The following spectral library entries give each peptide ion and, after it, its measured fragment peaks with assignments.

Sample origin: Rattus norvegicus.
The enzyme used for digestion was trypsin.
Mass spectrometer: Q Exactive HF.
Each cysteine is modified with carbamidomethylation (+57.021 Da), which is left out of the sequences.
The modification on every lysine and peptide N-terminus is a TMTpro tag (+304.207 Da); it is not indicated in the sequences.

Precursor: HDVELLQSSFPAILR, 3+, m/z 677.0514
#1 785.412 <100> b4
#2 557.301 <43> b2
#3 890.510 <42> y8
#4 898.496 <41> b5
#5 1018.569 <33> y9
#6 656.369 <26> b3
#7 569.377 <24> y5
#8 1468.824 <18>
#9 803.478 <18> y7
#10 628.374 <17> a3
#11 736.411 <16>
#12 575.297 <15>
#13 120.081 <15> F immonium
#14 511.299 <14>
#15 800.409 <13>
#16 645.427 <13>
#17 451.320 <12>
#18 1131.653 <11> y10
#19 1001.543 <11> y9-NH3
#20 110.071 <11> H immonium
#21 757.418 <10> a4
#22 175.119 <10> y1
#23 418.299 <10>
#24 716.446 <9> y6
#25 1339.781 <9>
#26 323.225 <8>
#27 1581.937 <8>
#28 1011.579 <8> b6
#29 305.215 <7> intact tag
#30 870.501 <7> a5
#31 442.273 <6> b1
#32 226.119 <6>
#33 815.532 <6>
#34 115.087 <5>
#35 169.134 <5>
#36 221.640 <5> b1++
#37 1000.558 <5> y9-H2O
#38 531.383 <5>
#39 1148.713 <5>
#40 1209.733 <5>
#41 1096.652 <4>
#42 552.351 <4> y5-NH3
#43 852.441 <4>
#44 227.103 <4>
#45 230.170 <4>
#46 1011.654 <4>
#47 1808.046 <3>
#48 348.257 <3>
#49 169.097 <3> internal PA
#50 136.076 <3>
#51 660.337 <3>
#52 758.510 <3>
#53 282.181 <3> internal PAI
#54 724.438 <3>
#55 1244.739 <3> y11
#56 1302.787 <3>
#57 546.358 <3>
#58 199.108 <3>
#59 388.288 <3>
#60 159.092 <3>
#61 1120.717 <3>
#62 390.304 <2>
#63 893.500 <2>
#64 198.124 <2>
Certainty: high, 99%

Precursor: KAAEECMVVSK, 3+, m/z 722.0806
#1 2006.108 <100>
#2 2003.099 <73>
#3 1428.747 <62> b7
#4 1297.707 <57> b6
#5 2163.237 <57>
#6 1527.816 <56> b8
#7 538.352 <41> y2
#8 637.421 <39> y3
#9 1442.808 <38>
#10 1626.885 <22> b9
#11 1400.753 <19> a7
#12 1269.712 <19> a6
#13 451.320 <19> y1
#14 1137.676 <19> b5
#15 736.489 <16> y4
#16 1842.953 <16>
#17 230.170 <16>
#18 1008.633 <15> b4
#19 1285.651 <12> y8
#20 1669.915 <12>
#21 305.214 <11> intact tag
#22 1989.099 <11>
#23 1848.979 <11>
#24 1499.822 <10> a8
#25 1337.739 <10>
#26 233.180 <9>
#27 1138.578 <9>
#28 1370.690 <9>
#29 737.516 <9> b1
#30 1027.560 <8> y6
#31 110.071 <8>
#32 867.529 <8> y5
#33 879.592 <8> b3
#34 1267.606 <8>
#35 1335.815 <8>
#36 1366.678 <8>
#37 1206.698 <7>
#38 323.225 <7>
#39 1469.758 <7>
#40 1934.073 <7>
#41 1851.985 <6>
#42 1156.602 <6> y7
#43 808.554 <6> b2
#44 1860.031 <6>
#45 1271.618 <5>
#46 1466.830 <5>
#47 1465.744 <5>
#48 1841.959 <5>
#49 1713.919 <5> b10
#50 1109.682 <5> a5
#51 1932.061 <5>
#52 847.500 <5>
#53 749.361 <4>
#54 734.476 <4>
#55 388.288 <4>
#56 1427.723 <4> y10
#57 1777.941 <4>
#58 377.213 <4>
#59 175.119 <4>
#60 232.177 <4>
#61 1281.663 <4>
#62 2146.230 <4>
#63 576.380 <4>
#64 1342.700 <4>
Certainty: high, 99%